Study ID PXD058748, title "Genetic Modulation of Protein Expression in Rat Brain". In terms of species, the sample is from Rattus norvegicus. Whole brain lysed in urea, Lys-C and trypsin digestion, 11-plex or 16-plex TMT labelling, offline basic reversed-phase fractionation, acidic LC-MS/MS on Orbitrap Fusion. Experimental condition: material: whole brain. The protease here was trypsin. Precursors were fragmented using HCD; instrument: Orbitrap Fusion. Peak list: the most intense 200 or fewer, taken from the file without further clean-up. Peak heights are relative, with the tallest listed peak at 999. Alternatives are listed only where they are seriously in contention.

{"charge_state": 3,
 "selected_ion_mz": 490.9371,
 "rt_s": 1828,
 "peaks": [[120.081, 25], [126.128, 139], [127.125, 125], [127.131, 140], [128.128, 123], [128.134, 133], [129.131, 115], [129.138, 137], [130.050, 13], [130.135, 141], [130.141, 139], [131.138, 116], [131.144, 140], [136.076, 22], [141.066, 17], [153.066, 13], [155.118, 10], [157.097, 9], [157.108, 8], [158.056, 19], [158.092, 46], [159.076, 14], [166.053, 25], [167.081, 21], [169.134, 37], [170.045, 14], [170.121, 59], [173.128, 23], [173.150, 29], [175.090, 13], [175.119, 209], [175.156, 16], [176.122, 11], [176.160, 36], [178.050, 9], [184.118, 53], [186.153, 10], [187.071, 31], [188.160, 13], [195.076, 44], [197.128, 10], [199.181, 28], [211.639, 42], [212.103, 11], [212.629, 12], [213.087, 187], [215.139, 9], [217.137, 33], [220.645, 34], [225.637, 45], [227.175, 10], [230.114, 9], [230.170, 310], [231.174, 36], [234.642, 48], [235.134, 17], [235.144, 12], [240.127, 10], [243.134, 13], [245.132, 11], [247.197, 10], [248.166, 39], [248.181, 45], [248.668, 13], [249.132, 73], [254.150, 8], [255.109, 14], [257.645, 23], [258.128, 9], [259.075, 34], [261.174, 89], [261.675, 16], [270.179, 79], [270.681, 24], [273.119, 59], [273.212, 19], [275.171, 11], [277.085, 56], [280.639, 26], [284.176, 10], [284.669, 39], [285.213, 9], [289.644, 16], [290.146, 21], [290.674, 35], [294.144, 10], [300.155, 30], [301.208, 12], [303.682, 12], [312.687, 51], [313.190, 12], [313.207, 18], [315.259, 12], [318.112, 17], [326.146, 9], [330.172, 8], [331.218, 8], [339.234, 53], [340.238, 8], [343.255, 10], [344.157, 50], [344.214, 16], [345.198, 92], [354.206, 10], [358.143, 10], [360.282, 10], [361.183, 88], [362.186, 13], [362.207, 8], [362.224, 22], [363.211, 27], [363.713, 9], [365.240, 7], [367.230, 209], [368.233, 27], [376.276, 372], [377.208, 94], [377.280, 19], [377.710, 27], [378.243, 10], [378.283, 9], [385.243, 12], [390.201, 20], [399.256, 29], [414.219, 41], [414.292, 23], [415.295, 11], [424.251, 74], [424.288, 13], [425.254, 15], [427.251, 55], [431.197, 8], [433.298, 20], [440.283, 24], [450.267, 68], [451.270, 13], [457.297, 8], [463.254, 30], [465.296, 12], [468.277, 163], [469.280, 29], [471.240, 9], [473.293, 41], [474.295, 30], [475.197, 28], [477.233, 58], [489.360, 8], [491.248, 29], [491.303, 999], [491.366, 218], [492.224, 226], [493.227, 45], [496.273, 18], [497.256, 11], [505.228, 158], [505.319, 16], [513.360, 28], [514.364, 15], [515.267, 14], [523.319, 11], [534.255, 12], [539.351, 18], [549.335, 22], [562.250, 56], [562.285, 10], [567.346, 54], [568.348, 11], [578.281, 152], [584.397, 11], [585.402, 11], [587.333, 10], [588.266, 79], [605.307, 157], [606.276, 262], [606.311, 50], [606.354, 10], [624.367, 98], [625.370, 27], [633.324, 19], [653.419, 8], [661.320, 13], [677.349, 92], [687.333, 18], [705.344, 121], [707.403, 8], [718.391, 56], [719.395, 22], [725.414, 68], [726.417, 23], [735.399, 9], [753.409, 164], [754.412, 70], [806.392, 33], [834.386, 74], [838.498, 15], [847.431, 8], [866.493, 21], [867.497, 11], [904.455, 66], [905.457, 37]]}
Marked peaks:
- 126.128: reporter
- 127.125: reporter
- 127.131: reporter
- 128.128: reporter
- 128.134: reporter
- 129.131: reporter
- 129.138: reporter
- 130.135: reporter
- 130.141: reporter
- 131.138: reporter
- 131.144: reporter
- 157.108: y1-H2O
- 158.092: y1-NH3
- 175.119: y1
- 176.122: y1 iso1
- 184.118: b1^2+
- 225.637: b2-H2O^2+
- 230.170: tag ion
- 231.174: tag ion iso1
- 234.642: b2^2+
- 235.144: b2^2+ iso1
- 273.119: y2-NH3
- 275.171: b3-H2O^2+
- 284.176: b3^2+
- 290.146: y2
- 300.155: internal GEL
- 303.682: b4-H2O^2+
- 312.687: b4^2+
- 313.190: b4^2+ iso1
- 318.112: internal MAD
- 339.234: a1
- 340.238: a1 iso1
- 344.157: y3-NH3
- 361.183: y3
- 362.186: y3 iso1
- 367.230: b1
- 368.233: b1 iso1
- 377.208: b5^2+
- 377.710: b5^2+ iso1
- 431.197: internal LMAD
- 440.283: a2
- 450.267: b2-H2O
- 451.270: b2-H2O iso1
- 468.277: b2
- 469.280: b2 iso1
- 475.197: y4-NH3
- 539.351: a3
- 549.335: b3-H2O
- 567.346: b3
- 568.348: b3 iso1
- 605.307: y5
- 606.311: y5 iso1
- 606.354: b4-H2O
- 624.367: b4
- 625.370: b4 iso1
- 718.391: y6
- 719.395: y6 iso1
- 725.414: a5
- 726.417: a5 iso1
- 735.399: b5-H2O
- 753.409: b5
- 754.412: b5 iso1
- 838.498: a6
- 847.431: y7
- 866.493: b6
- 867.497: b6 iso1
- 904.455: y8
- 905.457: y8 iso1
Ranking: {"(+229.16)-HTVGELLMADR": "high"}
Modifications: a TMT 6/10/11-plex tag on the N-terminus
Calculated mass: 1469.7863 Da
Error: +2.1 ppm
Explained intensity: 44%
Backbone bonds with an ion: 9 of 10
Order not shown by the fragments: L7-M8